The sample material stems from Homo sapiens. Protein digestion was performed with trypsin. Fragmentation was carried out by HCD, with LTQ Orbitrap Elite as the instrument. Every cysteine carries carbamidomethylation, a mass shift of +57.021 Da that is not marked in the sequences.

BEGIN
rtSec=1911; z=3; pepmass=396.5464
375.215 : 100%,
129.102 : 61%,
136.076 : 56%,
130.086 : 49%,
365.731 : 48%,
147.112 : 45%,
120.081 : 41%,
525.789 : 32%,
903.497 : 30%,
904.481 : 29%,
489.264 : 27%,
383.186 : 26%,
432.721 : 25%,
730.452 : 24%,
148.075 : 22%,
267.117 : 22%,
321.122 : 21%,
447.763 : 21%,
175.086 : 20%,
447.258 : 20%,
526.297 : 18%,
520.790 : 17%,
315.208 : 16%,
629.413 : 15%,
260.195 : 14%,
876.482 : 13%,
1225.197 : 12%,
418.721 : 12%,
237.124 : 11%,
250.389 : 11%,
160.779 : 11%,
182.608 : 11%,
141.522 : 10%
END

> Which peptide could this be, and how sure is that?
M[+15.9949]FYTNRVLK [very high, 99%]

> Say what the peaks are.
129.102 = y1-H2O | 136.076 = Y immonium | 130.086 = y1-NH3 | 365.731 = y6 2+ | 147.112 = y1 | 120.081 = F immonium | 730.452 = y6 | 267.117 = a2 | 447.763 = y7 2+ M+1 | 447.258 = y7 2+ | 520.790 = y8 2+ | 315.208 = y5 2+ | 629.413 = y5 | 260.195 = y2 | 876.482 = y7-NH3

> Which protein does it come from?
Adenylyl cyclase-associated protein 1 (CAP1, Q01518), residues 162 to 170.

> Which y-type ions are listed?
y1, y2, y5, y6, y7 and y8.